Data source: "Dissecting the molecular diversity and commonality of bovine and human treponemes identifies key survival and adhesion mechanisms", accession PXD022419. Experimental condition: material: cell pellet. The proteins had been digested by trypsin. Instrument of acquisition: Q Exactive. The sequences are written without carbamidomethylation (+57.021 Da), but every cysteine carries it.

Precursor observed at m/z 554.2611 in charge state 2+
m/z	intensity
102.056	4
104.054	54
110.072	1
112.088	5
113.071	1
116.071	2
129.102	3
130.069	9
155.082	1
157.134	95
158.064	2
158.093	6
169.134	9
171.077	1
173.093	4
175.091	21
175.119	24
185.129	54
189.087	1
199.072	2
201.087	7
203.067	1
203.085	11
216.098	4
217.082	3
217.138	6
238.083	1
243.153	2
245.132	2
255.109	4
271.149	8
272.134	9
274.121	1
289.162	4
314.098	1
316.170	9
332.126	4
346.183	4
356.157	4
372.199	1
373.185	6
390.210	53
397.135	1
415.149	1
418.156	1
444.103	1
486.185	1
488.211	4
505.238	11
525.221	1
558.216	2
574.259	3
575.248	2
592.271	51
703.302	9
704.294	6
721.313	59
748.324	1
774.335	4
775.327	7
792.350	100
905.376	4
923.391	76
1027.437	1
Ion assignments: 175.119 is y1, 289.162 is y2, 390.210 is y3, 505.238 is y4, 592.271 is y5, 721.313 is y6, 792.350 is y7, 923.391 is y8, 185.129 is b2, 316.170 is b3, 158.093 is y1-NH3, 272.134 is y2-NH3, 372.199 is y3-H2O, 373.185 is y3-NH3, 488.211 is y4-NH3, 574.259 is y5-H2O, 575.248 is y5-NH3, 703.302 is y6-H2O, 774.335 is y7-H2O, 775.327 is y7-NH3, 905.376 is y8-H2O, 157.134 is a2, 173.093 is internal-AE-CO, 175.091 is internal-MA-CO, 189.087 is internal-ES-CO, 199.072 is internal-ES-H2O, 201.087 is internal-AE, 203.067 is internal-SD, 203.085 is internal-MA, 216.098 is internal-TN, 217.082 is internal-ES, 217.138 is internal-LM-CO, 245.132 is internal-LM, 332.126 is internal-MAE, 418.156 is internal-SDTN, 102.056 is immonium E, 104.054 is immonium M, 112.088 is immonium R-NH3
Best match: ALMAESDTNR
Assignment confidence: very strong, 99%
Runners-up: nothing close
Mass error: +4.5 ppm | Cleavages seen: 8 of 9 | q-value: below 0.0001